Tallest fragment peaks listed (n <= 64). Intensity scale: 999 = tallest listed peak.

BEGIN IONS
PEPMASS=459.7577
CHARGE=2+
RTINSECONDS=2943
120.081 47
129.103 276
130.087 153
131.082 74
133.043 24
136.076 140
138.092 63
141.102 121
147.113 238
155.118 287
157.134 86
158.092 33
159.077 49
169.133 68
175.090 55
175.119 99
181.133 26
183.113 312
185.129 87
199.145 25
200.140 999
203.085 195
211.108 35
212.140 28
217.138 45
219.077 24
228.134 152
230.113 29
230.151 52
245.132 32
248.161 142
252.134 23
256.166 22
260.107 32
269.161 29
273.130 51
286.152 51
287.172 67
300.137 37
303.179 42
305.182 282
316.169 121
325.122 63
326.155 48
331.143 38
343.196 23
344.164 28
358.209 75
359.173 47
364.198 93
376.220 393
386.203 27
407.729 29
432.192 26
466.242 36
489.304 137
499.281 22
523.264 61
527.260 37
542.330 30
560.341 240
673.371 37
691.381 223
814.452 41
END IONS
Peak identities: 129.103 -> y1-18, 130.087 -> y1-17, 131.082 -> int GT-28, 147.113 -> y1, 157.134 -> int AI-28, 159.077 -> int GT, 175.090 -> int MA-28, 185.129 -> int AI, 200.140 -> a2, 203.085 -> int MA, 211.108 -> b2-17, 217.138 -> int LM-28, 228.134 -> b2, 230.113 -> int AGT, 230.151 -> y2-18, 245.132 -> int LM, 248.161 -> y2, 256.166 -> int AIA, 287.172 -> y3-18, 305.182 -> y3, 316.169 -> int LMA, 343.196 -> int IAGT, 358.209 -> y4-18, 359.173 -> b3, 376.220 -> y4, 489.304 -> y5, 542.330 -> y6-18, 560.341 -> y6, 673.371 -> y7-18, 691.381 -> y7
Putative peptide: NLMAIAGTK - secure, 99%
Modified residues: none; Molecular formula: C39H71N11O12S; Calculated mass: 917.5004 Da; Mass error: +0.4 ppm; Share of listed intensity explained: 68%; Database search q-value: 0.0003; Species: Treponema denticola; Neutral mass: 917.501 Da; Order not fixed by the main ion series: N1-L2

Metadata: Origin (species): Treponema denticola ATCC 35405. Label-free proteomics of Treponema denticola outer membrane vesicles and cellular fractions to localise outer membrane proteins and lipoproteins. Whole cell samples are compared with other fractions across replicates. Conditions of this sample: strain: ATCC 35405. The peptides come from proteins digested with trypsin. The instrument in this experiment was Q Exactive; ions were fragmented by HCD.